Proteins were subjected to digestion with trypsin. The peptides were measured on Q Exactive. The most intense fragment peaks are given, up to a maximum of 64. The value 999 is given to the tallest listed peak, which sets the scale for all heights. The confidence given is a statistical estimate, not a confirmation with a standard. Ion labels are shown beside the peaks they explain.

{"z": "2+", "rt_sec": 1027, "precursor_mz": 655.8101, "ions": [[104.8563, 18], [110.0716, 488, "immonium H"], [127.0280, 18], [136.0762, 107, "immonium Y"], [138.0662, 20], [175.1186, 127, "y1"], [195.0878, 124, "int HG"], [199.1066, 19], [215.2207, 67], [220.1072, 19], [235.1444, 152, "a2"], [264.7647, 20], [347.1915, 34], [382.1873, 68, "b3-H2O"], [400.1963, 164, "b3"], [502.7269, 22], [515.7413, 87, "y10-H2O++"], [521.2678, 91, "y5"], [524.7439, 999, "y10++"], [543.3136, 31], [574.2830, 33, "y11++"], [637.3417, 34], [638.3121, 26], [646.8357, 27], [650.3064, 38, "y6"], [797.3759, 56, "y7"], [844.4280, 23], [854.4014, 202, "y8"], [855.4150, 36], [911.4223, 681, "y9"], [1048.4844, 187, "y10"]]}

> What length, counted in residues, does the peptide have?
12 residues in total.

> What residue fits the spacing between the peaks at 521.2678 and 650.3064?
The residue matching the gap of 129.0386 is glutamate (E), residue mass 129.0426.

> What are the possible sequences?
YVHGGFEGTSTR (99%)

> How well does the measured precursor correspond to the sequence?
Referenced to the computed m/z of 655.8098, the error is +0.4 ppm.

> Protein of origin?
PKD domain-containing protein (FRAAL3354, Q0RKG0), residues 18 to 29.

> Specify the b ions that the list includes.
b3.

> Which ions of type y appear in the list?
y1, y5, y6, y7, y8, y9, y10 and y11.